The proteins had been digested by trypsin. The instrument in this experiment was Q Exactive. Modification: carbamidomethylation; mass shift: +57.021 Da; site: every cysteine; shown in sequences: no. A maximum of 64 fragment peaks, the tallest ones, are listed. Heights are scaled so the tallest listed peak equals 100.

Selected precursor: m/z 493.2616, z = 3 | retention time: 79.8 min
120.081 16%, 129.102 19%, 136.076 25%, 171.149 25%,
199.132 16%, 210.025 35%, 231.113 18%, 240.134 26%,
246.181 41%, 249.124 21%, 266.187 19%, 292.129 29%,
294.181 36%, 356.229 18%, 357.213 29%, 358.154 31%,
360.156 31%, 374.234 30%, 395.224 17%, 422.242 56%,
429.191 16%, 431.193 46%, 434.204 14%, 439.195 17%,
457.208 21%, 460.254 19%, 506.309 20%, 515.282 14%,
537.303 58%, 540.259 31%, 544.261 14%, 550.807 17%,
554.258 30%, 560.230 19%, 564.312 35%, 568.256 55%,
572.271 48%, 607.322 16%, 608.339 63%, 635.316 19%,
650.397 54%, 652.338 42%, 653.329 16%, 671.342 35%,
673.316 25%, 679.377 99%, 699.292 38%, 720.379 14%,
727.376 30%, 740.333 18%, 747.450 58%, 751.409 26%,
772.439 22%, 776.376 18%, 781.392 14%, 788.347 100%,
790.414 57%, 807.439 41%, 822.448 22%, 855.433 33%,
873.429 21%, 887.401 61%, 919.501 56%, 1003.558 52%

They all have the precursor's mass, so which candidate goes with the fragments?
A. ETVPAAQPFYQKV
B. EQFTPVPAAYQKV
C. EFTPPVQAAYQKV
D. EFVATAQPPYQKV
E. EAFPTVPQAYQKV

EFTPPVQAAYQKV, option C.

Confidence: 99%
Ions assigned: Imm-F 120.081 | Imm-Y 136.076 | y2 246.181 | a2 249.124 | int PPV 294.181 | y3-18 356.229 | y3-17 357.213 | b3-18 360.156 | int PPVQ 422.242 | int QAAY 434.204 | b4-18 457.208 | y4 537.303 | y10^2+ 550.807 | b5-18 554.258 | int PPVQAA 564.312 | b5 572.271 | y5 608.339 | b6-18 653.329 | b6 671.342 | y6 679.377 | b7-18 781.392 | y7-17 790.414 | y7 807.439 | y9 1003.558